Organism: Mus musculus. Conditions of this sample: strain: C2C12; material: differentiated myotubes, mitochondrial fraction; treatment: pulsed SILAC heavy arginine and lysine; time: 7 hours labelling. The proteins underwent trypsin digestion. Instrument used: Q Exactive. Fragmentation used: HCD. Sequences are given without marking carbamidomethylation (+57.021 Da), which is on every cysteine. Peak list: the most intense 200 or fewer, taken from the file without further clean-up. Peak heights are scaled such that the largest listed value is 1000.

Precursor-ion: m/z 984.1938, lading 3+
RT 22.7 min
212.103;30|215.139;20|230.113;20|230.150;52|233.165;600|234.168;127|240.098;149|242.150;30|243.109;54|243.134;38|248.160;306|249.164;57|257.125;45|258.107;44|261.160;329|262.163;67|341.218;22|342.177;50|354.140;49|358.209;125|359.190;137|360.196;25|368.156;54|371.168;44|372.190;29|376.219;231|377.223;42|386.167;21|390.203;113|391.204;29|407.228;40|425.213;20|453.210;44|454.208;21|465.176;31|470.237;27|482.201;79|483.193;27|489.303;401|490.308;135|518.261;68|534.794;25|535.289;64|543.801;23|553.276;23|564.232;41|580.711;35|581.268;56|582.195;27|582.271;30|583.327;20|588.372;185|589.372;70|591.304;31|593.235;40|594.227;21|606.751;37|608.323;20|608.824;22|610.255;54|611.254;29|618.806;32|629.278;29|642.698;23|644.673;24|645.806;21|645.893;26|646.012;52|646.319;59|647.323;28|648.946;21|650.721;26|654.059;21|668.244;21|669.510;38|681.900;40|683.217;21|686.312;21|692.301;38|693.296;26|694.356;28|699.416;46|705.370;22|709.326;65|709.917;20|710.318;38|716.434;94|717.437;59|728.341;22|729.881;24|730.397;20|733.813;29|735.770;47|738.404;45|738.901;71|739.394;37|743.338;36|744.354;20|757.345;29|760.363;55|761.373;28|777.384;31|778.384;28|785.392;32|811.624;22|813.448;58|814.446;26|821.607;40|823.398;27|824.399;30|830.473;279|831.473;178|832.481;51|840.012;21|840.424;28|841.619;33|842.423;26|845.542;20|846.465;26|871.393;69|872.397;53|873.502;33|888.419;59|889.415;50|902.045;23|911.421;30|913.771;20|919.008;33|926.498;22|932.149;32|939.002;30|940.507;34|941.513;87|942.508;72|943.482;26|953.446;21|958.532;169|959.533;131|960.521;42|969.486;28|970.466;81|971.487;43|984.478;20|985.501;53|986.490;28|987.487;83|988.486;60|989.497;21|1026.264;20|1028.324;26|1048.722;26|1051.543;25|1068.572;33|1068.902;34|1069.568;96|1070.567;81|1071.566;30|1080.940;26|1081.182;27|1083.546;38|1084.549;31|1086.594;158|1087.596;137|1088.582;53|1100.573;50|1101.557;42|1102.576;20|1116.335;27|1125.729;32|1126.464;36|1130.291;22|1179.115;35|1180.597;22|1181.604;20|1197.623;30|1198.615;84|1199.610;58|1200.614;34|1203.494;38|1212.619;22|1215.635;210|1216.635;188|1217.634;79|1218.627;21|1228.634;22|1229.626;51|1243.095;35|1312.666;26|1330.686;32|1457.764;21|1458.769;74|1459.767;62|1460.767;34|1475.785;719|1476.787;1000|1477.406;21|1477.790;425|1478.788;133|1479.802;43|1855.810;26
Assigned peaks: 261.160 = b2 | 390.203 = b3 | 518.261 = b4 | 646.319 = b5 | 760.363 = b6 | 888.419 = b7 | 987.487 = b8 | 1100.573 = b9 | 1228.634 = b10 | 372.190 = b3-H2O | 743.338 = b6-NH3 | 871.393 = b7-NH3 | 969.486 = b8-H2O | 970.466 = b8-NH3 | 1083.546 = b9-NH3 | 233.165 = a2 | 234.168 = a2 isotope | 262.163 = b2 isotope | 391.204 = b3 isotope | 647.323 = b5 isotope | 761.373 = b6 isotope | 872.397 = b7-NH3 isotope | 889.415 = b7 isotope | 988.486 = b8 isotope | 989.497 = b8 2nd isotope | 1084.549 = b9-NH3 isotope
Proposed peptides:
* FLEQQNQVLQTK(+8.01)WELLQQVDTSTR(+10.01) (35%)
Neutral mass: 2949.560 Da